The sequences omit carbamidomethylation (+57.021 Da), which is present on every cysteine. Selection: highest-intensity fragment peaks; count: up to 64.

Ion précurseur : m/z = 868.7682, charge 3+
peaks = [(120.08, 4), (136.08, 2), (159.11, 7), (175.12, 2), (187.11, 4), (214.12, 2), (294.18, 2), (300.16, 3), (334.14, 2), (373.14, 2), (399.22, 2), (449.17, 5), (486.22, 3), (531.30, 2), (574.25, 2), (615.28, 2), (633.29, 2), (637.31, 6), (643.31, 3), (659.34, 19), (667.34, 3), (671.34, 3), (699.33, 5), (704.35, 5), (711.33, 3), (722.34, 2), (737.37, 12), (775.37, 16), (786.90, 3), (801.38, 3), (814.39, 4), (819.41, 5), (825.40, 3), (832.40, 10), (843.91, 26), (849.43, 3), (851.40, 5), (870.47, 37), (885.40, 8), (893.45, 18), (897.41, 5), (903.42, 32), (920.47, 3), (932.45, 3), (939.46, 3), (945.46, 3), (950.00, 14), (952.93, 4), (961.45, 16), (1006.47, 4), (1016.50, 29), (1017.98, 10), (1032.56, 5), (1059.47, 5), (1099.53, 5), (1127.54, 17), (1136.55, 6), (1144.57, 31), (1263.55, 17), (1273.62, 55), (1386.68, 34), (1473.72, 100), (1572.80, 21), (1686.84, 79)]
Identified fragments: y1 at 175.12; y4 at 531.30; y6 at 775.37; y7 at 903.42; y8 at 1016.50; y9 at 1144.57; y10 at 1273.62; y10++ at 637.31; y11 at 1386.68; y12 at 1473.72; y12++ at 737.37; y13 at 1572.80; y13++ at 786.90; y14 at 1686.84; y14++ at 843.91; y15++ at 893.45; y16++ at 950.00; b2 at 187.11; y5-NH3 at 643.31; y9-NH3 at 1127.54; b8-H2O at 801.38; a2 at 159.11; internal-VN at 214.12; internal-DAL at 300.16; internal-FGE at 334.14; internal-DALV at 399.22; internal-FGED at 449.17; internal-LQDE at 486.22; Imm-F at 120.08
Possible sequences:
  SVFGEDALVNVSLEQLQDENNKR | 99%
Modified residues: none
Formula: C110H178N32O41
Calculated mass: 2603.2827 Da
Share of listed intensity explained: 71%
Backbone bonds with an ion: 14 of 22
From protein: Coatomer subunit beta (PPAR00522_LOCUS18182, A0A7S0VMM7)
Measured neutral mass: 2603.283 Da
Order taken from the database: S1-V2, F3-A7, D18-E19, N20-K22

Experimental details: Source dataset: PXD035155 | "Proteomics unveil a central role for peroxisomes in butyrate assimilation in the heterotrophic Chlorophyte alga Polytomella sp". Material from Polytomella sp. SAG 198.80 was analysed. Recorded for this sample: strain: SAG 198.80; material: cells; medium: HBP medium with butyrate (1 gC/L); time: exponential growth phase. Digestion protease: trypsin. Instrument used: Q Exactive HF.